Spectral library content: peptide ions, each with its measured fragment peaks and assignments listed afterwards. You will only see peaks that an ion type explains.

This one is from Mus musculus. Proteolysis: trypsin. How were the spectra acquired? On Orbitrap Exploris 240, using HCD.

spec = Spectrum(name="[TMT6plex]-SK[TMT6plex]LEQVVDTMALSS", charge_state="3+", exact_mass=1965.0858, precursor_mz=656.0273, peaks=[(679.396, 999, "b8^2"), (572.352, 514, "b6^2"), (522.818, 442, "b5^2"), (729.920, 402, "b9^2"), (720.914, 372, "b9-H2O^2"), (621.885, 265, "b7^2"), (458.790, 125, "b4^2"), (175.069, 104, "y2-H2O"), (193.079, 72, "y2"), (795.439, 63, "b10^2"), (1044.628, 48, "b5"), (786.433, 42, "b10-H2O^2"), (1143.695, 33, "b6"), (830.958, 28, "b11^2"), (394.270, 28, "b3^2"), (916.574, 28, "b4"), (230.167, 24, "whole tag"), (1357.786, 24, "b8"), (201.120, 22, "internal-LS"), (217.078, 20, "internal-DT"), (670.390, 16, "b8-H2O^2"), (288.151, 12, "y3-H2O"), (563.344, 11, "b6-H2O^2"), (674.448, 11, "b2"), (199.068, 11, "internal-DT-H2O")])
Probability: 99%

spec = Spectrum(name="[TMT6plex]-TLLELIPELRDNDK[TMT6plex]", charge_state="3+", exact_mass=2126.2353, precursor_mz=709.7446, peaks=[(686.417, 999, "b4"), (230.167, 787, "whole tag"), (799.499, 781, "b5"), (495.275, 574, "y6^2"), (376.270, 482, "y1"), (331.213, 360, "b1"), (912.581, 359, "b6"), (1215.632, 333, "y8"), (444.295, 306, "b2"), (557.378, 285, "b3"), (1198.606, 232, "y8-NH3"), (720.360, 221, "y4"), (608.320, 210, "y8^2"), (605.336, 195, "y3"), (899.003, 118, "y13^2"), (785.920, 115, "y11^2"), (599.807, 113, "y8-NH3^2"), (356.212, 111, "internal-LLE"), (227.099, 108, "internal-PE"), (721.407, 98, "y10^2"), (771.504, 97, "a5"), (303.218, 95, "a1"), (842.461, 95, "y12^2"), (243.130, 92, "internal-LE"), (658.425, 92, "a4"), (491.296, 86, "y2"), (1328.712, 74, "y9"), (859.436, 72, "y5-NH3"), (416.300, 71, "a2"), (199.104, 70, "internal-PE-CO"), (972.515, 68, "y6-NH3"), (529.382, 61, "a3"), (1138.672, 60, "b8"), (215.136, 58, "internal-LE-CO"), (989.541, 55, "y6"), (227.172, 52, "internal-LL"), (1441.799, 51, "y10"), (884.588, 50, "a6"), (664.861, 50, "y9^2")])
Probability: 99%

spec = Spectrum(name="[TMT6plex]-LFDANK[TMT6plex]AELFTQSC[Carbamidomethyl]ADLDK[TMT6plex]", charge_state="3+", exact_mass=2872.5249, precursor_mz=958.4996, peaks=[(230.166, 999, "whole tag"), (376.270, 751, "y1"), (674.376, 488, "b8^2"), (605.341, 431, "b3"), (730.916, 349, "b9^2"), (604.377, 340, "y3"), (1037.496, 228, "y7"), (804.449, 218, "b10^2"), (719.402, 202, "y4"), (950.461, 190, "y6"), (1266.593, 181, "y9"), (343.249, 169, "b1"), (790.445, 159, "y5"), (120.079, 152, "immonium F"), (919.001, 127, "b12^2"), (315.254, 123, "a1"), (574.340, 116, "b6^2"), (491.295, 115, "y2"), (854.972, 109, "b11^2"), (952.825, 96, "prec-NH3^3"), (845.970, 92, "b11-H2O^2"), (1347.743, 88, "b8"), (1165.552, 68, "y8"), (1526.740, 67, "y11"), (962.511, 61, "b13^2"), (609.858, 60, "b7^2"), (676.376, 60, "b4"), (490.314, 50, "b2"), (1218.701, 49, "b7"), (1147.669, 49, "b6"), (1148.526, 48, "y8-NH3")])
Probability: 99%

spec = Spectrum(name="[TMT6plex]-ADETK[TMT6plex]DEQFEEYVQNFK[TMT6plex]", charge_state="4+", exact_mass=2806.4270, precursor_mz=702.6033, peaks=[(688.347, 999, "b8^2"), (890.920, 993, "b11^2"), (826.400, 850, "b10^2"), (136.074, 789, "immonium Y"), (376.270, 715, "y1"), (637.377, 555, "y3"), (230.166, 527, "whole tag"), (523.336, 526, "y2"), (559.800, 523, "b6^2"), (761.879, 458, "b9^2"), (765.433, 447, "y4"), (624.320, 434, "b7^2"), (120.079, 428, "immonium F"), (748.409, 328, "y4-NH3"), (972.452, 206, "b12^2"), (502.287, 162, "b5^2"), (416.228, 118, "b2"), (545.269, 97, "b3"), (620.352, 92, "y3-NH3"), (243.105, 74, "internal-QN"), (259.089, 63, "internal-EE"), (679.343, 60, "b8-H2O^2")])
Probability: 99%